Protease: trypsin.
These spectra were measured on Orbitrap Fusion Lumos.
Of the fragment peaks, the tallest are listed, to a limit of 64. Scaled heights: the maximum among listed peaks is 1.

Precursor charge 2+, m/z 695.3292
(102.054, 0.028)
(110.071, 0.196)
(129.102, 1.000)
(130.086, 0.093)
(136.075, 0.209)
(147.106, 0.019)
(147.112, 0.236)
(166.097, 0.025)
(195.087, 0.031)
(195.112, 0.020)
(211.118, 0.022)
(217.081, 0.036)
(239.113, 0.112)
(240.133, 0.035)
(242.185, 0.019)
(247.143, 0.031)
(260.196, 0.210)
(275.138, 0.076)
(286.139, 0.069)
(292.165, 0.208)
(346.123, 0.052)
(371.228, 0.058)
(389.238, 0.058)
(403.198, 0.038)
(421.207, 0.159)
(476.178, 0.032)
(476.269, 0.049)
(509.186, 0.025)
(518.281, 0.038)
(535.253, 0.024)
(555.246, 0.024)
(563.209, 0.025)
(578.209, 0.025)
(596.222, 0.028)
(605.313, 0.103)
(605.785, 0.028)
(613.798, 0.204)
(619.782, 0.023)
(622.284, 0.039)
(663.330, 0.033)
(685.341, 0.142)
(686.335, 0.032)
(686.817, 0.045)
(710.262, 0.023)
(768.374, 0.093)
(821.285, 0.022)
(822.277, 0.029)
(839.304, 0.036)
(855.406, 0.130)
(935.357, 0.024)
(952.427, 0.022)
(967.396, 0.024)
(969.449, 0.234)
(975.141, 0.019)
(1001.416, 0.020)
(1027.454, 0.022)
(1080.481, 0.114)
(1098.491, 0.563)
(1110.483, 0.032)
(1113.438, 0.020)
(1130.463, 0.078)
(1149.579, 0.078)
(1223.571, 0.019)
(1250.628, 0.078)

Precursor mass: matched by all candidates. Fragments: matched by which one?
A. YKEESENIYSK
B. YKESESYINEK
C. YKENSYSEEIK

Option: C; peptide: YKENSYSEEIK. How many b and y ions does each candidate match? 7 for A, 7 for B and 16 for C.

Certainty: secure, 99%
Interpreted peaks:
y1-H2O+ 129.102
y9+ 1098.491
y1+ 147.112
y8+ 969.449
y2+ 260.196
Imm-Y 136.075
b2+ 292.165
y10++ 613.798
b3+ 421.207
y7+ 855.406
y9-H2O+ 1080.481
y5+ 605.313
y1-NH3+ 130.086
y6+ 768.374
b9+ 1130.463
b2-NH3+ 275.138
y3+ 389.238
y3-H2O+ 371.228
int(SEE) 346.123
precursor-NH3++ 686.817
b5+ 622.284
b3-H2O+ 403.198
y4+ 518.281
int(SE) 217.081
Imm-E 102.054
int(YSEE) 509.186
b4+ 535.253
y8-NH3+ 952.427
b9-NH3+ 1113.438
b8+ 1001.416
y2-H2O+ 242.185